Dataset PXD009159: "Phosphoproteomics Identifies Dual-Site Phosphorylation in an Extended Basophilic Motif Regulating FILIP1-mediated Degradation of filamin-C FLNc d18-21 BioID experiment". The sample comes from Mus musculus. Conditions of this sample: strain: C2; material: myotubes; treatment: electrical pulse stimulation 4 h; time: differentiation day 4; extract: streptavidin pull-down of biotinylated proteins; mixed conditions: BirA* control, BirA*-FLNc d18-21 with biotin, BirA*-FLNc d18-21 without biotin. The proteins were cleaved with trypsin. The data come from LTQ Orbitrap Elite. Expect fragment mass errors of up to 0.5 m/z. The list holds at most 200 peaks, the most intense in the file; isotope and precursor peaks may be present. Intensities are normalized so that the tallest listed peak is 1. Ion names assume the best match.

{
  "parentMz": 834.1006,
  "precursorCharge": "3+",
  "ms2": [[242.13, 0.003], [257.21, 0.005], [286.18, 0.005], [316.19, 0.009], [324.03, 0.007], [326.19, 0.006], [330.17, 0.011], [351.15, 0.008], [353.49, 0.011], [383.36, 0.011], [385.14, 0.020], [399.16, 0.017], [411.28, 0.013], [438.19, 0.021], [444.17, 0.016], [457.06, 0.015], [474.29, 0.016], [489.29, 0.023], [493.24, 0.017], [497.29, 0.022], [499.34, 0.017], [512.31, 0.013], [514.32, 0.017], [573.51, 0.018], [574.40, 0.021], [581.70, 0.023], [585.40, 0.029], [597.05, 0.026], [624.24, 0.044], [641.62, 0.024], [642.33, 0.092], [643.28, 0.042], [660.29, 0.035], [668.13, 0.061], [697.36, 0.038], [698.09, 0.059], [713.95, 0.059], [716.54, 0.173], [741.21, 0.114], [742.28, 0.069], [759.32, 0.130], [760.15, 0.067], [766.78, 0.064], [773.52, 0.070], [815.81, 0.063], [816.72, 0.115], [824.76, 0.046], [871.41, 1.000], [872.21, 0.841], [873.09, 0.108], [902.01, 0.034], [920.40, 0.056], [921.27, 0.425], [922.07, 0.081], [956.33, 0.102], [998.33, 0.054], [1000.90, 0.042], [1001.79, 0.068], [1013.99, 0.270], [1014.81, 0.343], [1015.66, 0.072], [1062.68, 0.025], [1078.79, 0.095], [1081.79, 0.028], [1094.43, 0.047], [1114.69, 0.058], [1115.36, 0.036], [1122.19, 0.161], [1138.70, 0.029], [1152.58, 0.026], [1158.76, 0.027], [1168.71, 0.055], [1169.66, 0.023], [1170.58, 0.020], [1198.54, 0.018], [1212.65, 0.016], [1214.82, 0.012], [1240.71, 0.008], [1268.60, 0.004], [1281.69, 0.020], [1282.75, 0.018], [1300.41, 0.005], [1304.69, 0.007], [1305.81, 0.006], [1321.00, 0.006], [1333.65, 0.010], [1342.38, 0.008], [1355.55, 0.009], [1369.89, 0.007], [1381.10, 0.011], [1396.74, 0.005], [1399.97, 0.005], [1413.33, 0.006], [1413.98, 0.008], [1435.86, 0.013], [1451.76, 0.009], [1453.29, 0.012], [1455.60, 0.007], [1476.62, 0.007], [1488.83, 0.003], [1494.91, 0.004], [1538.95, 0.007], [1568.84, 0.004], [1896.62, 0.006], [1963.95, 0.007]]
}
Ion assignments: 1168.71 is y10; 668.13 is y11²⁺; 716.54 is y12²⁺; 773.52 is y13²⁺; 871.41 is y15²⁺; 921.27 is y16²⁺; 1013.99 is y17²⁺; 1078.79 is y18²⁺; 1122.19 is y19²⁺; 660.29 is b6; 759.32 is b7; 1158.76 is b21²⁺; 624.24 is y5-NH3; 642.33 is b6-H2O; 741.21 is b7-H2O; 643.28 is b6-H2O 13C; 760.15 is b7 13C; 1169.66 is y10 13C
Putative IDs:
1. EGASEWVPVNPR[Label:13C(6)15N(4)]PVMVTQQTVR[Label:13C(6)15N(4)] (prob. 99%)
Molecular formula: C96[13C]12H174N24[15N]8O33S; Calculated monoisotopic mass: 2499.2807 Da; Mass error: -0.3 ppm; Intensity explained: 47%; From protein: Myosin-binding protein H (Mybph, P70402); Precursor neutral mass: 2499.280 Da